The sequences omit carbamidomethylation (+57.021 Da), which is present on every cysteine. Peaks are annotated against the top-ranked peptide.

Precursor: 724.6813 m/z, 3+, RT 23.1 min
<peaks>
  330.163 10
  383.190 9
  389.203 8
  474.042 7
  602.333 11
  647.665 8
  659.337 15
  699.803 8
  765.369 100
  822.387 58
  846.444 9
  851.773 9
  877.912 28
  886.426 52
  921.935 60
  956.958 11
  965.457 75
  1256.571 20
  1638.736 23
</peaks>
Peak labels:
ion	m/z
y(12)(2+)	659.337
y(14)(2+)	765.369
y(15)(2+)	822.387
y(16)(2+)	886.426
y(17)(2+)	921.935
y(18)(2+)	965.457
b(3)	330.163
y(16)-NH3(2+)	877.912
y(18)-NH3(2+)	956.958
b(4)-H2O	383.190
b(16)-NH3	1638.736
Likeliest peptide: [Acetyl]-SISAQNPDISGDRQSGQDVR
How sure: 0.90
Molecular formula: C86H142N30O36
Calculated mass: 2171.0203 Da
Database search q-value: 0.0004
Precursor neutral mass: 2171.022 Da
Stretches of unproven order: S1-I2, P7-D8, I9-R20

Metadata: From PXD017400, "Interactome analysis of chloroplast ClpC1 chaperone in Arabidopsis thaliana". Organism of origin: Arabidopsis thaliana. Cleaved with trypsin. Note that the instrument was Q Exactive.